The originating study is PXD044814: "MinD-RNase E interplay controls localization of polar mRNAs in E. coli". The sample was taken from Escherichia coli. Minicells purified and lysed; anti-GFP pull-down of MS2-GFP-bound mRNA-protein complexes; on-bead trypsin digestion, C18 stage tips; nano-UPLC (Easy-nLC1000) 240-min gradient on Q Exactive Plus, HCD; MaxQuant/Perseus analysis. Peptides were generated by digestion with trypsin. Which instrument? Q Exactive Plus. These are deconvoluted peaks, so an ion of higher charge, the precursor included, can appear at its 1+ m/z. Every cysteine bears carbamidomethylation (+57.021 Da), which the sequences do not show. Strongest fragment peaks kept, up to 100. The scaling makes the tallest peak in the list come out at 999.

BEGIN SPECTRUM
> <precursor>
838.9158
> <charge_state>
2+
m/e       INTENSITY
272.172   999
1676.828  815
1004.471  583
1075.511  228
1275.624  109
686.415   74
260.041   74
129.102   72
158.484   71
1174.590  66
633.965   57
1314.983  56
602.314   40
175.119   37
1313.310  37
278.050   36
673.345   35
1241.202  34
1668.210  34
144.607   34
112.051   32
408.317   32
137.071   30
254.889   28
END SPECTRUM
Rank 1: GTDKTVAPAGGEAFEAR 90%
Chemical formula: C71H113N21O26
Calculated monoisotopic mass: 1675.8166 Da
Mass error: +0.3 ppm
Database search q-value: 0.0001
Source protein: Cysteine--tRNA ligase (cysS, Q8XCT9)
Residues: 325-341
Neutral mass: 1675.817 Da
What each peak is: 175.119: y1+ +R, 1004.471: y10+, 1075.511: y11+ +A, 1174.590: y12+ +V, 1275.624: y13+ +T, 602.314: b6+, 673.345: b7+ +A